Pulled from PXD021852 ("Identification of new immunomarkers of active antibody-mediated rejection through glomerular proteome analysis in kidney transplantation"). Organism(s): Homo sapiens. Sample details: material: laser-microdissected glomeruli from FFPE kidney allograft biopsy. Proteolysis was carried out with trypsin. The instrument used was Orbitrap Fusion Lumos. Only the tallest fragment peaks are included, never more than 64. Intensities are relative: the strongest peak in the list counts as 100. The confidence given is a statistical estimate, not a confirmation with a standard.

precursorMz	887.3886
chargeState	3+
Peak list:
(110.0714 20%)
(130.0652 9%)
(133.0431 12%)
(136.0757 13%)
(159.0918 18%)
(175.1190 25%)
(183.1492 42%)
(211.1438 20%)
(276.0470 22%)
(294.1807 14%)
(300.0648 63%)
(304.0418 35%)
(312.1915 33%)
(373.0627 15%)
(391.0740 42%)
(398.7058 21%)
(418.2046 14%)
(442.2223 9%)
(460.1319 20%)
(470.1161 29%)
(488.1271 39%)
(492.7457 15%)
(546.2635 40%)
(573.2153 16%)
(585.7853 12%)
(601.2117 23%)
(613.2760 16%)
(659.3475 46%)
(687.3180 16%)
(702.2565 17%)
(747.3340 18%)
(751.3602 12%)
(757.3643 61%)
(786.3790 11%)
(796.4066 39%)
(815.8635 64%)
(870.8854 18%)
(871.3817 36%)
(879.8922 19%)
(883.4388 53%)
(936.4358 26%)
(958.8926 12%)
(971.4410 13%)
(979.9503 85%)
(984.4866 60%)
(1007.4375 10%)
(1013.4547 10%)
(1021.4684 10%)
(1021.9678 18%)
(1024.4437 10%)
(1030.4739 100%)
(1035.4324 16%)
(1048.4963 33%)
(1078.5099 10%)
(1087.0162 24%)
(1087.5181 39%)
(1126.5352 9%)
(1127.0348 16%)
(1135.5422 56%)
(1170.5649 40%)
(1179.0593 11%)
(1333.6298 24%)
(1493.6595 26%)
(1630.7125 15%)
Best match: no reliable match
Observed mass: 2659.144 Da